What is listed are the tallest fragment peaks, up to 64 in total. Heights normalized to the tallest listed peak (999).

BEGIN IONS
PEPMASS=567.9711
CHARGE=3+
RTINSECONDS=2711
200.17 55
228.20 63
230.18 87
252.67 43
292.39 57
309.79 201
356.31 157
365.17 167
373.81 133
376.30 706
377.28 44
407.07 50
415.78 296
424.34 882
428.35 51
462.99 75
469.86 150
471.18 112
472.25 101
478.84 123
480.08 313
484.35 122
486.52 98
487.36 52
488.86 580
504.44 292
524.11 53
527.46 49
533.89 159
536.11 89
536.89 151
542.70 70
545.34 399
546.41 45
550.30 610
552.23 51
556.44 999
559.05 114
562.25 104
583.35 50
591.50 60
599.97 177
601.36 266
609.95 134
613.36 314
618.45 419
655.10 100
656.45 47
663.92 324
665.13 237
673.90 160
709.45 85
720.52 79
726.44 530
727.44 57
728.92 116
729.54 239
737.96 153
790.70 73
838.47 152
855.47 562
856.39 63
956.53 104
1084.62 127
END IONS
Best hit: NLQQELETQNQK[+229.1629]
Probability: 0.99
Chemical formula: C68[13C]4H121N20[15N]O26 | Calculated monoisotopic mass: 1700.8896 Da | Intensity explained: 63% | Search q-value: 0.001 | Protein: Kinesin-like protein KIF23 (KIF23, Q02241) | Position in protein: 588-599 | Species: Homo sapiens | Observed mass: 1700.891 Da | Stretches of unproven order: N1-L2
Annotated peaks:
* 200.17 = a2
* 228.20 = b2
* 252.67 = y2++
* 309.79 = y3++
* 356.31 = b3
* 373.81 = y4++
* 376.30 = y1
* 377.28 = y1 isotope
* 424.34 = y5++
* 428.35 = b7++
* 469.86 = b8-H2O++
* 478.84 = b8++
* 484.35 = b4
* 488.86 = y6++
* 504.44 = y2
* 533.89 = b9-H2O++
* 545.34 = y7++
* 562.25 = p-H2O+++
* 599.97 = b10++
* 609.95 = y8++
* 613.36 = b5
* 618.45 = y3
* 655.10 = b11-H2O++
* 663.92 = b11++
* 673.90 = y9++
* 709.45 = b6-NH3
* 726.44 = b6
* 727.44 = b6 isotope
* 728.92 = y10-H2O++
* 737.96 = y10++
* 838.47 = b7-NH3
* 855.47 = b7
* 856.39 = b7 isotope
* 956.53 = b8
* 1084.62 = b9

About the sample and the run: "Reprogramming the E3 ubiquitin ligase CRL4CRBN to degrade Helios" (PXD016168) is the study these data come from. The sample originates from Homo sapiens. Experimental condition: run type: fraction series; strain: Jurkat; material: cells; health: T-cell acute lymphoblastic leukemia cell line; time: 4 hours; tmt channels: vehicle (DMSO) x3, ALV1 1 µM, ALV2 1 µM; fraction: 14. Cleavage enzyme: trypsin. Instrument: Orbitrap Fusion Lumos, CID. Fragments were measured at unit resolution, so match them within 0.5 m/z.